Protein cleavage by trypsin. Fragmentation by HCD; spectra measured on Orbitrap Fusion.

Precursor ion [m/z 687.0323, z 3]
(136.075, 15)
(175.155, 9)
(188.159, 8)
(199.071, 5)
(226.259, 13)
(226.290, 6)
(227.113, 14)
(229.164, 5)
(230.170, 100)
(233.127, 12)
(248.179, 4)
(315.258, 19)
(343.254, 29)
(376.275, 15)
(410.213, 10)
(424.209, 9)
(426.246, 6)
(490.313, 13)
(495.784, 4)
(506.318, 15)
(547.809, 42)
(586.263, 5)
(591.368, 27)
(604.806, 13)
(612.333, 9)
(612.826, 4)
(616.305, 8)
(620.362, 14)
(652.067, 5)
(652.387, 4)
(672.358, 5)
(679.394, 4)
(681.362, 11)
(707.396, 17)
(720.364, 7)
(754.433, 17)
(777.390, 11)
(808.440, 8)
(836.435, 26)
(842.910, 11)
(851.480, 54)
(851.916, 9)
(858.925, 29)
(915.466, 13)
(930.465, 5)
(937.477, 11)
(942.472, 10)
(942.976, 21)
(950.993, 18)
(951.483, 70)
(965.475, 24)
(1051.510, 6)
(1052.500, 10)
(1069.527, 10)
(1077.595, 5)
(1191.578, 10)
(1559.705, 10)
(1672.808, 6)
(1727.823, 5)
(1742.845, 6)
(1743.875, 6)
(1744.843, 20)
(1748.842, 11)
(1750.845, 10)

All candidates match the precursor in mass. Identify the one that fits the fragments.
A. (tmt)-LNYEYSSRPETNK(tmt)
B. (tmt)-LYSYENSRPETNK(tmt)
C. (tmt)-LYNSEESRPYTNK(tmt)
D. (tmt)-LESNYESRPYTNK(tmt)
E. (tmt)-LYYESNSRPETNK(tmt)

Which one? C, (tmt)-LYNSEESRPYTNK(tmt). b and y ions matched: 7 for A, 7 for B, 19 for C, 14 for D and 7 for E.

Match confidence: secure
Annotated peaks: {"230.170": "whole tag", "851.480": "y5", "547.809": "y7^2", "343.254": "b1", "858.925": "y12^2", "591.368": "y3", "836.435": "b5", "965.475": "b6", "315.258": "a1", "754.433": "y4", "707.396": "b4", "376.275": "y1", "136.075": "Imm-Y", "506.318": "b2", "620.362": "b3", "490.313": "y2", "604.806": "b8^2", "937.477": "a6", "681.362": "parent-NH3^3", "777.390": "y11^2", "1191.578": "b8-NH3", "1052.500": "b7", "612.333": "y8^2", "808.440": "a5", "720.364": "y10^2", "426.246": "y5^2", "1077.595": "y7-NH3", "495.784": "y6-NH3^2", "679.394": "a4"}